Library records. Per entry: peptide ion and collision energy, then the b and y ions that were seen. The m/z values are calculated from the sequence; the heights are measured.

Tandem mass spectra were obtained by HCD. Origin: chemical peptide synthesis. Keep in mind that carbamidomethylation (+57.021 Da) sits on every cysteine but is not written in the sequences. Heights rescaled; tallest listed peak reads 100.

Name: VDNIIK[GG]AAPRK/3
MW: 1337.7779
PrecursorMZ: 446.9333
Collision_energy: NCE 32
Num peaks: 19
147.113 2 y1
200.637 1 y3²⁺
215.103 28 b2
271.674 1 y5²⁺
303.214 3 y2
329.146 22 b3
392.743 35 y6²⁺
400.267 56 y3
442.230 7 b4
449.285 54 y7²⁺
471.304 45 y4
505.827 19 y8²⁺
542.341 100 y5
555.314 5 b5
562.849 16 y9²⁺
620.362 28 y10²⁺
784.479 55 y6
897.563 37 y7
1010.647 3 y8

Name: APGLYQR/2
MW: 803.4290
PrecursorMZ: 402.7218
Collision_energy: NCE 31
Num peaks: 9
169.097 6 b2
175.119 9 y1
226.119 4 b3
303.178 6 y2
367.203 43 y6²⁺
466.241 21 y3
579.325 17 y4
636.346 100 y5
733.399 14 y6

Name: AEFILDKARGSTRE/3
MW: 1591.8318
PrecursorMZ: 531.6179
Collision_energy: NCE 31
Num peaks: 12
148.060 2 y1
201.087 39 b2
348.155 18 b3
388.704 2 y7²⁺
452.752 24 y8²⁺
461.239 3 b4
510.265 24 y9²⁺
549.263 2 y5
566.807 83 y10²⁺
623.349 58 y11²⁺
696.883 100 y12²⁺
761.405 8 y13²⁺

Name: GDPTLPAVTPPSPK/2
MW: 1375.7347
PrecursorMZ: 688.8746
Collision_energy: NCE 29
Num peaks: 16
147.113 2 y1
244.166 3 y2
371.156 5 b4
447.258 6 y9²⁺
484.240 26 b5
503.800 4 y10²⁺
525.303 25 y5
602.850 10 y12²⁺
626.351 8 y6
725.419 2 y7
751.398 1 b8
796.456 3 y8
852.446 2 b9
893.509 100 y9
1006.593 6 y10
1107.641 3 y11

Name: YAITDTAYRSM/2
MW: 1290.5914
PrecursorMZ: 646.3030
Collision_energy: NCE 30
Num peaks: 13
150.058 11 y1
235.108 74 b2
237.090 4 y2
348.192 11 b3
393.191 5 y3
449.239 5 b4
556.255 15 y4
627.292 19 y5
728.340 36 y6
843.367 38 y7
944.414 100 y8
1057.498 33 y9
1128.535 13 y10

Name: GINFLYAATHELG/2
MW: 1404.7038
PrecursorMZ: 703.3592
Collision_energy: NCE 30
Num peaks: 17
171.113 34 b2
189.123 4 y2
285.156 100 b3
432.224 56 b4
455.225 39 y4
545.308 14 b5
556.273 24 y5
609.301 5 b11²⁺
627.310 24 y6
698.347 44 y7
708.372 3 b6
779.409 2 b7
861.410 87 y8
974.494 35 y9
1121.563 14 y10
1217.595 11 b11
1235.605 11 y11

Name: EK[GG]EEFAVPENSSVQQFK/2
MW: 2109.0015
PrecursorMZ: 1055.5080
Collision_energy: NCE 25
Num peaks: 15
294.181 1 y2
372.188 4 b2
501.230 3 b3
550.298 4 y4
630.273 2 b4
777.341 3 b5
848.378 6 b6
937.474 2 y8
947.447 36 b7
1163.569 100 y10
1262.638 13 y11
1333.675 10 y12
1480.743 5 y13
1609.786 2 y14
1738.828 3 y15

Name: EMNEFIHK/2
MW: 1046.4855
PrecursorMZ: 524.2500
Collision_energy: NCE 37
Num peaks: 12
147.113 22 y1
261.090 7 b2
284.172 100 y2
375.133 6 b3
394.208 4 y6²⁺
397.256 19 y3
459.729 2 y7²⁺
544.324 32 y4
673.367 20 y5
787.410 38 y6
901.387 2 b7
918.450 5 y7

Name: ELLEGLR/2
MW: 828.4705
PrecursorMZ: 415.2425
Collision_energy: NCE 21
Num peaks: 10
175.119 13 y1
243.134 46 b2
288.203 6 y2
294.179 56 y5²⁺
345.224 97 y3
350.721 3 y6²⁺
356.218 3 b3
474.267 100 y4
587.351 78 y5
700.435 2 y6

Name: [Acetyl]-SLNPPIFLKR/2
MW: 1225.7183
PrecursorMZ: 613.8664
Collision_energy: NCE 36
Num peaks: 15
175.119 13 y1
243.134 8 b2
303.214 3 y2
338.729 1 y5²⁺
357.177 8 b3
387.255 27 y6²⁺
416.298 4 y3
435.782 84 y7²⁺
454.230 2 b4
492.803 4 y8²⁺
563.366 16 y4
676.450 9 y5
773.503 53 y6
870.556 100 y7
984.599 14 y8